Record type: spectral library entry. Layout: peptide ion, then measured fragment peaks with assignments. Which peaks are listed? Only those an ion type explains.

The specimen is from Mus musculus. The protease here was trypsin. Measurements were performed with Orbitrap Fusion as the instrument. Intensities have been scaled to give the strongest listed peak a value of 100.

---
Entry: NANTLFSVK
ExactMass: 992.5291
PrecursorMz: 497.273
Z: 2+
x: [120.082, 129.103, 130.087, 147.114, 158.094, 169.062, 186.089, 197.130, 215.141, 216.100, 235.110, 246.183, 283.106, 300.133, 311.174, 329.185, 333.216, 401.179, 480.285, 593.371, 694.419, 790.453, 791.438, 808.462, 862.478, 879.497]
intensity: [35.1, 26.6, 18.1, 41.3, 100.0, 9.0, 45.4, 8.1, 9.6, 11.0, 4.5, 19.2, 7.8, 5.9, 5.5, 10.7, 38.9, 4.3, 58.8, 29.5, 40.1, 12.1, 21.3, 75.3, 4.9, 18.3]
annotation: ["imm F", "y(1)-H2O", "y(1)-NH3", "y(1)", "a(2)", "b(2)-NH3", "b(2)", "internal-TL-H2O", "internal-TL", "internal-NT", "internal-FS", "y(2)", "b(3)-NH3", "b(3)", "internal-NTL-H2O", "internal-NTL", "y(3)", "b(4)", "y(4)", "y(5)", "y(6)", "y(7)-H2O", "y(7)-NH3", "y(7)", "y(8)-NH3", "y(8)"]
Est. probability: 99%

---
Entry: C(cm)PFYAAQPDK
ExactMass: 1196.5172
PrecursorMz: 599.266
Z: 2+
x: [120.081, 129.103, 130.087, 134.028, 136.076, 147.113, 213.090, 217.136, 231.081, 245.132, 259.077, 262.141, 271.144, 341.184, 359.195, 388.135, 406.147, 408.195, 469.246, 470.232, 558.294, 590.269, 629.330, 792.396, 939.467]
intensity: [66.8, 32.1, 15.1, 13.2, 42.3, 27.4, 7.3, 11.6, 34.0, 11.8, 13.3, 9.9, 8.0, 12.3, 100.0, 15.5, 27.8, 7.5, 9.8, 17.5, 31.5, 10.5, 67.7, 69.7, 35.9]
annotation: ["imm F", "y(1)-H2O", "y(1)-NH3", "a(1)", "imm Y", "y(1)", "internal-PD", "internal-PF-CO", "a(2)", "internal-PF", "b(2)", "y(2)", "internal-AAQ", "y(3)-H2O", "y(3)", "b(3)-H2O", "b(3)", "internal-PFY", "y(4)-H2O", "y(8)++", "y(5)", "parent-H2O++", "y(6)", "y(7)", "y(8)"]
Est. probability: 99%